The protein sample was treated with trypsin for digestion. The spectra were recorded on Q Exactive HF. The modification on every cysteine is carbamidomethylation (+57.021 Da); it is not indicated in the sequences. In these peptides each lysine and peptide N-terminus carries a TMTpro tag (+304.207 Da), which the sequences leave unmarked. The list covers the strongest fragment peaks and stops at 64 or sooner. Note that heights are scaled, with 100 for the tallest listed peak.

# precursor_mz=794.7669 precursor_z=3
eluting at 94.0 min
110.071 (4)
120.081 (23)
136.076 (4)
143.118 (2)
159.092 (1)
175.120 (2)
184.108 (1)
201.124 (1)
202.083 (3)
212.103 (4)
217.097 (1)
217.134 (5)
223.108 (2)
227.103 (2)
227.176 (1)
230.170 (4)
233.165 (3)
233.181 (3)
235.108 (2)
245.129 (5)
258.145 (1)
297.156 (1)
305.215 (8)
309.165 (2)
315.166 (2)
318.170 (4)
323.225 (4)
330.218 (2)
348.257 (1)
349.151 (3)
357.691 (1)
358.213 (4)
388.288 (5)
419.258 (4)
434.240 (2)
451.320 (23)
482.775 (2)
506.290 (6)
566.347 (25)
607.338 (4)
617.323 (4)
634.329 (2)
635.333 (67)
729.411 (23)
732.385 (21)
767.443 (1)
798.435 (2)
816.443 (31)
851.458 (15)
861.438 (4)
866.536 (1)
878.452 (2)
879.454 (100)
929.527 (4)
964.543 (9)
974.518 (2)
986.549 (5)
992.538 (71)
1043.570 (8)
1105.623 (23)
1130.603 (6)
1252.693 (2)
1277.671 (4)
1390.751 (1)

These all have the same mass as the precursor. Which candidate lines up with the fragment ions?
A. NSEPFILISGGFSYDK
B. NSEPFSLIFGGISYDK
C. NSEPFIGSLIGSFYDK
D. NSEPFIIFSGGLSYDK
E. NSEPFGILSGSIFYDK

Chosen: D (NSEPFIIFSGGLSYDK). Matched b and y ion counts: 13 for A, 12 for B, 10 for C, 18 for D and 8 for E.

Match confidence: 99%
What each peak is: 120.081 [Imm-F]; 136.076 [Imm-Y]; 201.124 [int LS]; 202.083 [int SGG]; 217.097 [int FS-H2O]; 217.134 [int PF-CO]; 227.103 [int EP]; 227.176 [int II]; 235.108 [int FS]; 245.129 [int PF]; 258.145 [int GLS]; 305.215 [cleaved tag]; 315.166 [int SGGL]; 349.151 [int FSGG]; 358.213 [int PFI]; 419.258 [b1]; 451.320 [y1]; 506.290 [b2]; 566.347 [y2]; 607.338 [a3]; 617.323 [b3-H2O]; 635.333 [b3]; 729.411 [y3]; 732.385 [b4]; 798.435 [y4-H2O]; 816.443 [y4]; 851.458 [a5]; 861.438 [b5-H2O]; 879.454 [b5]; 929.527 [y5]; 964.543 [a6]; 986.549 [y6]; 992.538 [b6]; 1043.570 [y7]; 1105.623 [b7]; 1130.603 [y8]; 1252.693 [b8]; 1277.671 [y9]; 1390.751 [y10]